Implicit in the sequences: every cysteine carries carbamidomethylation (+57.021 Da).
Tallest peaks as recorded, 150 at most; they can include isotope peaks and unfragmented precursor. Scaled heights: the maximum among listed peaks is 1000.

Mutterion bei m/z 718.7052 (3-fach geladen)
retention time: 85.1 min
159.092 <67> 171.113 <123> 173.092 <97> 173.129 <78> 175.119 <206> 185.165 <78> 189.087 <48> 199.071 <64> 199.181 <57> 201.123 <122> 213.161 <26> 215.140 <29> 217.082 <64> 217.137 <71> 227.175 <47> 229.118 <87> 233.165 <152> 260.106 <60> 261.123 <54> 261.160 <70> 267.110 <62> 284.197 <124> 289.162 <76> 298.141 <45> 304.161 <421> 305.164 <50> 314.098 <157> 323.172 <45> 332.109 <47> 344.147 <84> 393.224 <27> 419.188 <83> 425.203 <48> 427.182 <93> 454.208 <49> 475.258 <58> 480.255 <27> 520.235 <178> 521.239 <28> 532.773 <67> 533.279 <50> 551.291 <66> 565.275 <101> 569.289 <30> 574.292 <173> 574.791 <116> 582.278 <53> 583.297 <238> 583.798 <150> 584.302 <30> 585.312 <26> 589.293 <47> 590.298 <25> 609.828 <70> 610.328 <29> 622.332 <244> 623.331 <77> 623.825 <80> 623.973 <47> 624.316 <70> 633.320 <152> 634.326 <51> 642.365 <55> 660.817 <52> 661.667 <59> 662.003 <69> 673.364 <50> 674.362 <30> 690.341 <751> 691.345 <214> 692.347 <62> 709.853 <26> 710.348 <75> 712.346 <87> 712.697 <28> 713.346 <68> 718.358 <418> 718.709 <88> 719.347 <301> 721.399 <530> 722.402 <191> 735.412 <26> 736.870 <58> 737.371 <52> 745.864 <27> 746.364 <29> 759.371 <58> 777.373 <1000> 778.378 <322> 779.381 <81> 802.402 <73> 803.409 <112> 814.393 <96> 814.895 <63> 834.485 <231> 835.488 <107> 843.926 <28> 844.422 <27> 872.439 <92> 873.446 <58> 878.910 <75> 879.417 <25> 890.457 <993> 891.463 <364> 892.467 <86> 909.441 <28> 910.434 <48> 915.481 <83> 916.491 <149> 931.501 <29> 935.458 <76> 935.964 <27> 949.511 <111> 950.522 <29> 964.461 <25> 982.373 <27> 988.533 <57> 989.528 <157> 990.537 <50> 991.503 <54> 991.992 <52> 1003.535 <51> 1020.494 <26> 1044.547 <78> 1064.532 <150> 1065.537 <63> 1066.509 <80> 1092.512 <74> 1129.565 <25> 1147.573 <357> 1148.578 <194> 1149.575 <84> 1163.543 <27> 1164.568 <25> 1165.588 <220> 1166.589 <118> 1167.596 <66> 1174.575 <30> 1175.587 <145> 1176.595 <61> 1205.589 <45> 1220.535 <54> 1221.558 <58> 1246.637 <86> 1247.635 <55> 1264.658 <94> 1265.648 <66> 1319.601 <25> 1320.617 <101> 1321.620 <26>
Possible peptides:
1. GVVHSAAVLDDTVLSGLTDER (0.99)
Molecular formula: C91H152N26O34
Theoretical neutral mass: 2153.0964 Da
Mass error: -1.2 ppm
Precursor neutral mass: 2153.094 Da
Residues whose order the peaks leave open: G1-H4
Assignments: 171.113 is int AV | 173.129 is int TV-CO | 175.119 is y1 | 185.165 is int VL-CO | 189.087 is int DT-CO | 199.071 is int DT-H2O | 201.123 is int TV | 213.161 is int VL | 215.140 is int LT | 217.082 is int DT | 229.118 is int LD | 284.197 is int AVL | 304.161 is y2 | 305.164 is y2 iso1 | 314.098 is int DDT-H2O | 332.109 is int DDT | 344.147 is int LDD | 393.224 is b4 | 419.188 is y3 | 475.258 is b10 2+ | 480.255 is b5 | 520.235 is y4 | 521.239 is y4 iso1 | 532.773 is b11 2+ | 533.279 is b11 2+ iso1 | 551.291 is b6 | 574.292 is b12-H2O 2+ | 574.791 is b12-H2O 2+ iso1 | 583.297 is b12 2+ | 583.798 is b12 2+ iso1 | 584.302 is b12 2+ iso2 | 622.332 is b7 | 623.331 is b7 iso1 | 623.825 is b13-H2O 2+ | 633.320 is y5 | 634.326 is y5 iso1 | 660.817 is y12 2+ | 690.341 is y6 | 691.345 is y6 iso1 | 692.347 is y6 iso2 | 712.697 is precursor-H2O 3+ | 718.709 is precursor 3+ | 721.399 is b8 | 722.402 is b8 iso1 | 777.373 is y7 | 778.378 is y7 iso1 | 779.381 is y7 iso2 | 834.485 is b9 | 835.488 is b9 iso1 | 872.439 is y8-H2O | 873.446 is y8-H2O iso1 | 890.457 is y8 | 891.463 is y8 iso1 | 892.467 is y8 iso2 | 931.501 is b10-H2O | 949.511 is b10 | 950.522 is b10 iso1 | 989.528 is y9 | 990.537 is y9 iso1 | 1064.532 is b11 | 1065.537 is b11 iso1 | 1147.573 is b12-H2O | 1148.578 is b12-H2O iso1 | 1149.575 is b12-H2O iso2 | 1165.588 is b12 | 1166.589 is b12 iso1 | 1167.596 is b12 iso2 | 1205.589 is y11 | 1246.637 is b13-H2O | 1247.635 is b13-H2O iso1 | 1264.658 is b13 | 1320.617 is y12 | 1321.620 is y12 iso1

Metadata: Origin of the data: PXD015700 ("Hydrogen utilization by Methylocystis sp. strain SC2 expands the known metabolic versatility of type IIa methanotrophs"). Sampled organism(s): Methylocystis hydrogenophila. Recorded for this sample: strain: SC2; material: cells. Enzymatic digestion was performed using trypsin. Instrument used: Q Exactive.